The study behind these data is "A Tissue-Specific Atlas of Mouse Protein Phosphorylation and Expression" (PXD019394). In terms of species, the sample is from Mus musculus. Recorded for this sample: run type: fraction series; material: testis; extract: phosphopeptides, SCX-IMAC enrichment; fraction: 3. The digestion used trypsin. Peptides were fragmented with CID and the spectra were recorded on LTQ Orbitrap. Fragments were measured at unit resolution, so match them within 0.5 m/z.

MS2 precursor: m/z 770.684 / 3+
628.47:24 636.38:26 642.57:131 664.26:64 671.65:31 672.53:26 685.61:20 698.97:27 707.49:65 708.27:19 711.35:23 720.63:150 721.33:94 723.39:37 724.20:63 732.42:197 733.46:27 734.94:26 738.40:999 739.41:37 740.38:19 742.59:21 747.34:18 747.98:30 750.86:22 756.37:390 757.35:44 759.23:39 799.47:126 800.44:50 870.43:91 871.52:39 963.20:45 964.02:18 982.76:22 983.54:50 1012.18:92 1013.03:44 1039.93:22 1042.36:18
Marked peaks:
y(6): 723.39
y(7): 870.43
y(18) 2+: 1012.18
b(9): 983.54
b(14) 2+: 721.33
y(18)-H3PO4 2+: 963.20
y(18)-H3PO4 3+: 642.57
p-H3PO4 3+: 738.40
Assignment: STVT(ph)KVTADVTSAVM(ox)GNPVT(ph)R (outside chance, 35%); or S(ph)TVTKVTADVTSAVM(ox)GNPVT(ph)R (outside chance, 25%); or ST(ph)VTKVTADVTSAVM(ox)GNPVT(ph)R (outside chance, 15%); or STVTKVT(ph)ADVTSAVM(ox)GNPVT(ph)R (outside chance, 10%); or other (outside chance, 15%)
These differ only in where the modification sits.
From protein: SCY1-like protein 2 (Scyl2, Q8CFE4)
Protein positions: 10-30
Precursor neutral mass: 2309.030 Da